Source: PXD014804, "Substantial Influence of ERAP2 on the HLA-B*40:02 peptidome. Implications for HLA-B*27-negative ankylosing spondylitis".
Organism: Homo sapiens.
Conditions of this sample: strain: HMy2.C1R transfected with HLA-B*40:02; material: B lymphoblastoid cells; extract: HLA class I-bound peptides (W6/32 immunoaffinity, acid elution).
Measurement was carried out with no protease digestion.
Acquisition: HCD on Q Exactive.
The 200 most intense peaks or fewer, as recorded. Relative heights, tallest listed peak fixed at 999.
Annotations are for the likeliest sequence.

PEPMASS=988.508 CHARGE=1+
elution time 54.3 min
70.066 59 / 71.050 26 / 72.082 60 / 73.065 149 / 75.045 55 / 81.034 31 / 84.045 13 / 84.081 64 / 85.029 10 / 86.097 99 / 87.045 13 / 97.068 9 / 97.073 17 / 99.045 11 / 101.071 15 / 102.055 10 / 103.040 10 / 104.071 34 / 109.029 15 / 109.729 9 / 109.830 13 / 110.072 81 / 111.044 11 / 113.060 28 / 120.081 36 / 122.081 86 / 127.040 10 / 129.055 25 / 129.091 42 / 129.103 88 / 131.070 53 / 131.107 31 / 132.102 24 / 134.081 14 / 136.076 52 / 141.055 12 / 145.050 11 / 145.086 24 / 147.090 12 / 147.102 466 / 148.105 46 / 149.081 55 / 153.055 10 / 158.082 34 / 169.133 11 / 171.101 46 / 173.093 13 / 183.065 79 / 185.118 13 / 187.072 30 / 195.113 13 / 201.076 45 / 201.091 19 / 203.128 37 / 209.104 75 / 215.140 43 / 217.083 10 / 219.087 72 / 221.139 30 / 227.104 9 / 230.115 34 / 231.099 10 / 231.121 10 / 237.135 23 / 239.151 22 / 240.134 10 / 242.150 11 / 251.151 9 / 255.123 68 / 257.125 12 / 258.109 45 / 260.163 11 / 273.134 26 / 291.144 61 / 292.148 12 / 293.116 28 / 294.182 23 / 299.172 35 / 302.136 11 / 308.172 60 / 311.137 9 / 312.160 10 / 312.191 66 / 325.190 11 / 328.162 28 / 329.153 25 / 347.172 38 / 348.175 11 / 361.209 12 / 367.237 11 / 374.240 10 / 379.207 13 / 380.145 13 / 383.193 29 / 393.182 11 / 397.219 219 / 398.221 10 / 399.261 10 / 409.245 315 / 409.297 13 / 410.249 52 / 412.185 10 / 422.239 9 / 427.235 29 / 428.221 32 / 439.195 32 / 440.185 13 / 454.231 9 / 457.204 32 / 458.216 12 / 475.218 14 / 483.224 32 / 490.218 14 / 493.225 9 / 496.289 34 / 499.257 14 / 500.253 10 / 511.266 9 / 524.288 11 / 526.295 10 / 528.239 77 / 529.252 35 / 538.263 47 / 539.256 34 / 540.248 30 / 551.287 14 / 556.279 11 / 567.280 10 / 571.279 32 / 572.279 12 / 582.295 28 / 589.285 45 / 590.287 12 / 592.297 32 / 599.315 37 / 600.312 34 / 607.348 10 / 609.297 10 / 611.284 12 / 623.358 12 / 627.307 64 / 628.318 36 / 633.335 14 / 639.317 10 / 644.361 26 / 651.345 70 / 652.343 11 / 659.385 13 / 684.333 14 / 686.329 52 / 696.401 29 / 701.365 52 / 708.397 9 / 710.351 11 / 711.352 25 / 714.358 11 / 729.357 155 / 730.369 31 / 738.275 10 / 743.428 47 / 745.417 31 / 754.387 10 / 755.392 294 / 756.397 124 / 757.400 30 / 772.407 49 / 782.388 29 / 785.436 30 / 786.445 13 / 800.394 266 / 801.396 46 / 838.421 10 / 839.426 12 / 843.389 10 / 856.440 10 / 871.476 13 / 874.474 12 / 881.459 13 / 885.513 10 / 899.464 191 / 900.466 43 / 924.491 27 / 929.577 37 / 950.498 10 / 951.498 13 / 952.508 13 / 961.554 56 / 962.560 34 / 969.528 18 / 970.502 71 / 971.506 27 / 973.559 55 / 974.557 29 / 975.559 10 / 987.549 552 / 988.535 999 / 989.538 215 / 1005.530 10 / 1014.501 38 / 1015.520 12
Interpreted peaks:
- y3 +AVA, 260.163
- y4 +H, 397.219
- y5 +V, 496.289
- y7 +SL, 696.401
- b2 +YE, 293.116
- b3 +S, 380.145
- b4 +L, 493.225
- b5 +V, 592.297
- b6 +H, 729.357
- b7 +A, 800.394
- b8 +V, 899.464
- y3-H2O, 242.150
- y4-H2O, 379.207
- b4-H2O, 475.218
- b6-H2O, 711.352
- b7-H2O, 782.388
- b8-H2O, 881.459
- a6, 701.365
- parent-H2O, 970.502
- int VHA, 308.172
- immonium V, 72.082
- immonium E-H2O, 84.045
- immonium L/I, 86.097
- immonium E, 102.055
- immonium H, 110.072
- immonium Y, 136.076
- y4 isotope, 398.221
- b7 isotope, 801.396
- b8 isotope, 900.466
- parent-H2O isotope, 971.506
Possible identities:
* YESLVHAVA (0.99)
Modified residues: none | Calculated mass: 987.5025 Da | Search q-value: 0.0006 | From protein: Peroxisomal membrane protein PMP34 (SLC25A17, O43808) | Residues: 7-15 | Order not fixed by the main ion series: Y1-E2
Probably mixed in: AEGAQAVTQL/1 at m/z 987.51, with y1 132.102, b3 258.109, y3 361.209, b5 457.204, b6 528.239, b7 627.307